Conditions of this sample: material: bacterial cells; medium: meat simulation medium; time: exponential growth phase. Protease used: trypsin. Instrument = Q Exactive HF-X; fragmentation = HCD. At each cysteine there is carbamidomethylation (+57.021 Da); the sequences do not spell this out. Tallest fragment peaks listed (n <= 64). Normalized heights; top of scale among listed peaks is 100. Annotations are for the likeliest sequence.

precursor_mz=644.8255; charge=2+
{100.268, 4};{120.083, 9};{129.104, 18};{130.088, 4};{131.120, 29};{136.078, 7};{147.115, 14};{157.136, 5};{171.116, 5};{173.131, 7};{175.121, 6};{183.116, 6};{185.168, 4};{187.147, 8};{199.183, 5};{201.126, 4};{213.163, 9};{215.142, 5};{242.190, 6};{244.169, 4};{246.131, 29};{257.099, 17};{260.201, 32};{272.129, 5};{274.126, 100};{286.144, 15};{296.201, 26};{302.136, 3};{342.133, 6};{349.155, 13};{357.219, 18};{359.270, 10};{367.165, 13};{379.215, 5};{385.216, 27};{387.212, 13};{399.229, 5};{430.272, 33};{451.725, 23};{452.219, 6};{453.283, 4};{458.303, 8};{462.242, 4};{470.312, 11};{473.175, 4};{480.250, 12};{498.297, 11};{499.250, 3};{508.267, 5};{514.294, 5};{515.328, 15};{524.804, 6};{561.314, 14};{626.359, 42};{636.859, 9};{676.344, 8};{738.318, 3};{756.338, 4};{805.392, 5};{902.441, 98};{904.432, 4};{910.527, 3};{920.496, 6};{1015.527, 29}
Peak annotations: 129.104 = y1-H2O | 130.088 = y1-NH3 | 147.115 = y1 | 246.131 = a2 | 274.126 = b2 | 342.133 = internal PED | 387.212 = b3 | 430.272 = y4 | 451.725 = y8 2+ | 473.175 = internal PEDM | 508.267 = y9 2+ | 561.314 = y5 | 676.344 = y6 | 805.392 = y7 | 902.441 = y8 | 1015.527 = y9
Candidate: LCLPEDMPSVK (0.99)
Molecular formula: C55H93N13O18S2 | Monoisotopic mass: 1287.6203 Da | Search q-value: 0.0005 | Species: Brochothrix thermosphacta | Neutral mass: 1287.636 Da | Stretches of unproven order: L1-C2, P8-V10